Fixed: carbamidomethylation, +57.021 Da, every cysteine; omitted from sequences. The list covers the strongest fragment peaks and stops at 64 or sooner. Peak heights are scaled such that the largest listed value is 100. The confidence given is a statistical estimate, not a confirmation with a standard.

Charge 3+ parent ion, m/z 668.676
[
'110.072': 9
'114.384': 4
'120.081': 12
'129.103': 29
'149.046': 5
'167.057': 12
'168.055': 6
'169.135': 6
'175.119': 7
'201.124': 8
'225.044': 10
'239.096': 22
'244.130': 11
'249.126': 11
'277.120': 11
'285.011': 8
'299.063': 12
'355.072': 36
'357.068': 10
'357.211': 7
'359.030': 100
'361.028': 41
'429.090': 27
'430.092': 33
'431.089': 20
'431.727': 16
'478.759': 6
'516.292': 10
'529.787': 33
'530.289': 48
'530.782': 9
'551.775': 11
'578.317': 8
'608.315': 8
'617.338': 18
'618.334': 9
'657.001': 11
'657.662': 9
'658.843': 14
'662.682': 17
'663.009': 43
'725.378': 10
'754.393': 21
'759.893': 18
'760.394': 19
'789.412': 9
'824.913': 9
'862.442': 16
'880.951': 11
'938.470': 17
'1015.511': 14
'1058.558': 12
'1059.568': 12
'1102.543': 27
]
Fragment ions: 175.119 -> y(1) +R, 516.292 -> y(4) +QVN, 617.338 -> y(5) +T, 754.393 -> y(6) +H, 1015.511 -> y(8) +NF, 1102.543 -> y(9) +S, 551.775 -> y(9)²⁺, 608.315 -> y(10)²⁺ +I, 658.843 -> y(11)²⁺ +T, 759.893 -> y(13)²⁺ +TT, 880.951 -> y(15)²⁺ +IE, 938.470 -> y(16)²⁺ +D, 244.130 -> b(2) +KD, 357.211 -> b(3) +I, 789.412 -> b(7), 662.682 -> p-H2O³⁺, 663.009 -> p-NH3³⁺, 110.072 -> H immonium, 120.081 -> F immonium, 760.394 -> y(13)²⁺ 13C
Leading candidate: KDIETTTISNFHTQVNR, almost certain, 99%
Mods: none
Chemical formula: C85H138N26O30
Theoretical neutral mass: 2003.0072 Da
Matched intensity: 33%
Bond coverage: 12 of 16
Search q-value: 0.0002
Order taken from the database: N10-F11, Q14-N16

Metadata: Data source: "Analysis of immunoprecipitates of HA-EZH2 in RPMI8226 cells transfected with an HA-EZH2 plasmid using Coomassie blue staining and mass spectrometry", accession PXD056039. The sample analysed here came from Homo sapiens. Conditions of this sample: strain: RPMI8226; material: myeloma cell line immunoprecipitate; genotype: transfected with HA-EZH2 plasmid; treatment: anti-HA immunoprecipitation (bait HA-EZH2); extract: anti-HA immunoprecipitate, SDS-PAGE gel band, trypsin digest. For digestion, trypsin was used. Instrument: LTQ Orbitrap; fragmentation: HCD.